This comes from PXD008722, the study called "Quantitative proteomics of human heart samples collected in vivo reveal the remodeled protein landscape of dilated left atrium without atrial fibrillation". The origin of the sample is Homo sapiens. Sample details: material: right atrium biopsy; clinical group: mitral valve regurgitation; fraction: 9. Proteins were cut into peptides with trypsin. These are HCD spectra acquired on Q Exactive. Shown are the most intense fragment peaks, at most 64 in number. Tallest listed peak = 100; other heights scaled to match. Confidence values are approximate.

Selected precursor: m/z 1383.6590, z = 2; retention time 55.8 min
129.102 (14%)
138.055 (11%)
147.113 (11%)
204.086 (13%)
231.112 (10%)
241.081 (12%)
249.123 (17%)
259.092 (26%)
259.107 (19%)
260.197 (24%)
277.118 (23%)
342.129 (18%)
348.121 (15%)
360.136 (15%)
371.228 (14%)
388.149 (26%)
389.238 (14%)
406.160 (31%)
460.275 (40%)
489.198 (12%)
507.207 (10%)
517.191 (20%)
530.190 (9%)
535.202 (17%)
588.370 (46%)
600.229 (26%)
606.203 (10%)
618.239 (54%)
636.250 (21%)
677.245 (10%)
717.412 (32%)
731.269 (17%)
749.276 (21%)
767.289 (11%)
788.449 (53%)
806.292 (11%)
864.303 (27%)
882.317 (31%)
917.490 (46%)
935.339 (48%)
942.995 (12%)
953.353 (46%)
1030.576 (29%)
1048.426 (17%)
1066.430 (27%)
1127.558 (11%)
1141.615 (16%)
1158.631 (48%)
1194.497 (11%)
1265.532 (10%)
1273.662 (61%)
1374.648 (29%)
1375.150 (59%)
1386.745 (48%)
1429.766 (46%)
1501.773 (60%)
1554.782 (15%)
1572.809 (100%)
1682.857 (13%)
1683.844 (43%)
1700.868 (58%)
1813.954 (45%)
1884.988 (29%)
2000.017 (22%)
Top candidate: EFEETMDALQADIDQLEAEKAELK, high
Modified residues: none
Calculated mass: 2765.2953 Da
Precursor mass error: +2.9 ppm
Intensity explained: 87%
Bond coverage: 22 of 23
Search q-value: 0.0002
Protein match: Dynactin subunit 1 (DCTN1, Q14203)
Location: 1011-1034
Order taken from the database: E1-F2
Assigned peaks: y1 = 147.11, y2 = 260.20, y3 = 389.24, y4 = 460.28, y5 = 588.37, y6 = 717.41, y7 = 788.45, y8 = 917.49, y9 = 1030.58, y10 = 1158.63, y11 = 1273.66, y12 = 1386.75, y13 = 1501.77, y14 = 1572.81, y15 = 1700.87, y16 = 1813.95, y17 = 1884.99, y17^2 = 943.00, y18 = 2000.02, b2 = 277.12, b3 = 406.16, b4 = 535.20, b5 = 636.25, b6 = 767.29, b7 = 882.32, b8 = 953.35, b9 = 1066.43, b10 = 1194.50, b11 = 1265.53, y1-H2O = 129.10, y3-H2O = 371.23, y10-NH3 = 1141.62, y15-H2O = 1682.86, y15-NH3 = 1683.84, b2-H2O = 259.11, b3-H2O = 388.15, b4-H2O = 517.19, b5-H2O = 618.24, b6-H2O = 749.28, b7-H2O = 864.30, b8-H2O = 935.34, b9-H2O = 1048.43, a2 = 249.12, a4 = 507.21, parent-H2O^2 = 1374.65, parent-NH3^2 = 1375.15, int(EE-H2O) = 241.08, int(EE) = 259.09, int(TMD) = 348.12